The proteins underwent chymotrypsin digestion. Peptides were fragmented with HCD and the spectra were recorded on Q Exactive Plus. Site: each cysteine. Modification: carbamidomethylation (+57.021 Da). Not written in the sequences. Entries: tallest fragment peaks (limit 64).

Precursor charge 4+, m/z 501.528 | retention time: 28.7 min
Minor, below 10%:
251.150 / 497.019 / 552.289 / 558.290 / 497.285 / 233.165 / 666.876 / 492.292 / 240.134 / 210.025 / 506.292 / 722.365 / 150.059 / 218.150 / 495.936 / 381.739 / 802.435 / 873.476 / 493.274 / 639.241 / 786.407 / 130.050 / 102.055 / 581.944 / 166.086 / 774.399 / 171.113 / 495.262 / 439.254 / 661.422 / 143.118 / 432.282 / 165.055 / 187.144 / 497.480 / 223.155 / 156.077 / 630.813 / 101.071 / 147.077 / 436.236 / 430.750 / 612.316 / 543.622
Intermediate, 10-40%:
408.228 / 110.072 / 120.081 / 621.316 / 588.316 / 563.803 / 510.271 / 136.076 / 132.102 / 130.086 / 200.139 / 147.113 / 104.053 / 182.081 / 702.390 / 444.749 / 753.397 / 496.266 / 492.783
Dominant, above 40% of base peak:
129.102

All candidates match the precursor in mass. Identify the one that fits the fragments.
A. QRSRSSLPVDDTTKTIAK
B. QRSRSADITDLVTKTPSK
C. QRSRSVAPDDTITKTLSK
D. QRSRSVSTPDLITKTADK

Which one? A, QRSRSSLPVDDTTKTIAK. A count of matched b and y ions gives 13 for A, 1 for B, 1 for C and 1 for D.

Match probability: 0.99
Peak assignments: 147.11 y1, 218.15 y2, 432.28 y4, 661.42 y6, 381.74 y7++, 439.25 y8++, 408.23 b7++, 506.29 b9++, 563.80 b10++, 621.32 b11++, 722.37 b13++, 786.41 b14++, 558.29 b15+++, 129.10 y1-H2O, 130.09 y1-NH3, 200.14 y2-H2O, 497.29 b9-H2O++, 612.32 b11-H2O++, 101.07 a1, 497.02 p-H2O++++